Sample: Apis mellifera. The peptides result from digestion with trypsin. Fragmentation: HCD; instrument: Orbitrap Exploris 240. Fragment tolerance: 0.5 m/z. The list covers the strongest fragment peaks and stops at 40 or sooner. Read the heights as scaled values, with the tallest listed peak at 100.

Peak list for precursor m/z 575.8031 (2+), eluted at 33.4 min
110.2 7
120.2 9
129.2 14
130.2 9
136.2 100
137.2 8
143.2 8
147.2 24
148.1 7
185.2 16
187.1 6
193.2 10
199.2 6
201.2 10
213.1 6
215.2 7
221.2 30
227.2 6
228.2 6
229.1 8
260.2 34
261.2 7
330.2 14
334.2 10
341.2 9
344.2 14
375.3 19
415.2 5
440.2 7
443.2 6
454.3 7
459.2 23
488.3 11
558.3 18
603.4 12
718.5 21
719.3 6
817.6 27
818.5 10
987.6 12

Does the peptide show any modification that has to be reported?
None to report.

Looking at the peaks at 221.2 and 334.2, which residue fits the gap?
A difference of 113.0 is observed; it matches leucine or isoleucine (L/I), residue mass 113.1.

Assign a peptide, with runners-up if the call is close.
1. YGIVDDIDIK (prob. 99%)

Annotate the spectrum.
129.2 = y1-H2O, 147.2 = y1, 193.2 = a2, 221.2 = b2, 260.2 = y2, 334.2 = b3, 375.3 = y3, 415.2 = b4-H2O, 488.3 = y4, 603.4 = y5, 718.5 = y6, 719.3 = y6 isotope, 817.6 = y7, 818.5 = y7 isotope, 987.6 = y9

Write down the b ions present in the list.
b2 and b3.

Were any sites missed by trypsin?
None were missed.

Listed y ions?
y1, y2, y3, y4, y5, y6, y7 and y9.